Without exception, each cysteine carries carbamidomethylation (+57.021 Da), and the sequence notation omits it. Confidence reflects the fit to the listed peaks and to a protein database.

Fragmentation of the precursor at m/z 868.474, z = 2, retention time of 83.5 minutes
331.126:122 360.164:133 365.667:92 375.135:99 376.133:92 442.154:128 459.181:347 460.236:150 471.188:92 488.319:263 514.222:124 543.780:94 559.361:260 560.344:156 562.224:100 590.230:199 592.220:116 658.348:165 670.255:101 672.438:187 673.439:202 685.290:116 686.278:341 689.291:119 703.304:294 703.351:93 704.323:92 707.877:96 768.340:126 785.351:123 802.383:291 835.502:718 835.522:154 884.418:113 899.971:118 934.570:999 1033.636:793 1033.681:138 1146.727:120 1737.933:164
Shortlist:
* TNDQMLVVYLASLIR (99%)
Mods: none; Formula: C77H130N20O23S; Monoisotopic mass: 1734.9338 Da; Intensity explained: 68%; Bond coverage: 9 of 14; Residues whose order the peaks leave open: T1-D3, S12-R15
Matched peaks:
* 331.126 = b3
* 375.135 = int DQM
* 442.154 = b4-NH3
* 459.181 = b4
* 488.319 = y4
* 559.361 = y5
* 562.224 = a5
* 590.230 = b5
* 672.438 = y6
* 685.290 = b6-H2O
* 686.278 = b6-NH3
* 703.304 = b6
* 785.351 = b7-NH3
* 802.383 = b7
* 835.502 = y7
* 884.418 = b8-NH3
* 934.570 = y8
* 1033.636 = y9
* 1146.727 = y10

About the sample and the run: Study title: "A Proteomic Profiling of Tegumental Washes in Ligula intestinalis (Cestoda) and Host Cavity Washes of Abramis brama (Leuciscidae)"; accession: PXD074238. Recorded for this sample: extract: PBS wash with protease inhibitors. Protein digestion was performed with trypsin. The peptides were measured on timsTOF Pro.